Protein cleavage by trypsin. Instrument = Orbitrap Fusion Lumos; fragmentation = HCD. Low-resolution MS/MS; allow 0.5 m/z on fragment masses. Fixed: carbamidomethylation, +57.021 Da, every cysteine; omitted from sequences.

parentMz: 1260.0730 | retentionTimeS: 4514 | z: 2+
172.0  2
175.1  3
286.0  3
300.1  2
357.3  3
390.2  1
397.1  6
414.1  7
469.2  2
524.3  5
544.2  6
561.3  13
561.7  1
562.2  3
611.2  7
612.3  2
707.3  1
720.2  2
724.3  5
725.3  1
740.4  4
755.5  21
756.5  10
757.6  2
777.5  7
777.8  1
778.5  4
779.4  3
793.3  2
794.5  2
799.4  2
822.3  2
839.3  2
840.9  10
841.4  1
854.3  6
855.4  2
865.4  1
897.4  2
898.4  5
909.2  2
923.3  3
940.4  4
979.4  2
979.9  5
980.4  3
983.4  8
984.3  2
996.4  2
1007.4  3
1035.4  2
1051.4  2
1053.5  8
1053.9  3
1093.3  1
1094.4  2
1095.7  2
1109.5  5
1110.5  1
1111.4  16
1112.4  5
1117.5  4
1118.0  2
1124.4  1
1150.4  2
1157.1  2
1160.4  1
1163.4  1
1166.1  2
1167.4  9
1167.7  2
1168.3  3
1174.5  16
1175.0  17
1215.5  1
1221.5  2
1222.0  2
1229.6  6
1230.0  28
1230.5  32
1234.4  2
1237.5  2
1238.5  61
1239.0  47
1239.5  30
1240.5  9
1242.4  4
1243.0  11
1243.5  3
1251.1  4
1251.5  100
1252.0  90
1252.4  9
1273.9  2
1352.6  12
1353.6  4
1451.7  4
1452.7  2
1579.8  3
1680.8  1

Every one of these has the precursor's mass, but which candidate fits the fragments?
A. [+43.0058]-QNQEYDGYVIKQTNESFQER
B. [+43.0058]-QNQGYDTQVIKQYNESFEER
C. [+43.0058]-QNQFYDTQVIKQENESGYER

C, namely [+43.0058]-QNQFYDTQVIKQENESGYER.

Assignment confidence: good
Ion assignments:
m/z 172.0: b1
m/z 175.1: y1
m/z 286.0: b2
m/z 397.1: b3-NH3
m/z 414.1: b3
m/z 524.3: y4
m/z 544.2: b4-NH3
m/z 561.3: b4
m/z 611.2: y5
m/z 612.3: y5 13C
m/z 724.3: b5
m/z 725.3: b5 13C
m/z 740.4: y6
m/z 822.3: b6-NH3
m/z 839.3: b6
m/z 840.9: y14^2
m/z 854.3: y7
m/z 855.4: y7 13C
m/z 898.4: y15^2
m/z 923.3: b7-NH3
m/z 940.4: b7
m/z 979.9: y16^2
m/z 983.4: y8
m/z 984.3: y8 13C
m/z 1051.4: b8-NH3
m/z 1053.5: y17^2
m/z 1111.4: y9
m/z 1112.4: y9 13C
m/z 1117.5: y18^2
m/z 1150.4: b9-NH3
m/z 1167.4: b9
m/z 1175.0: y19^2
m/z 1221.5: y10-H2O
m/z 1239.5: y10
m/z 1240.5: y10 13C
m/z 1251.5: prec-H2O^2
m/z 1252.0: prec-NH3^2
m/z 1352.6: y11
m/z 1353.6: y11 13C
m/z 1451.7: y12
m/z 1452.7: y12 13C
m/z 1579.8: y13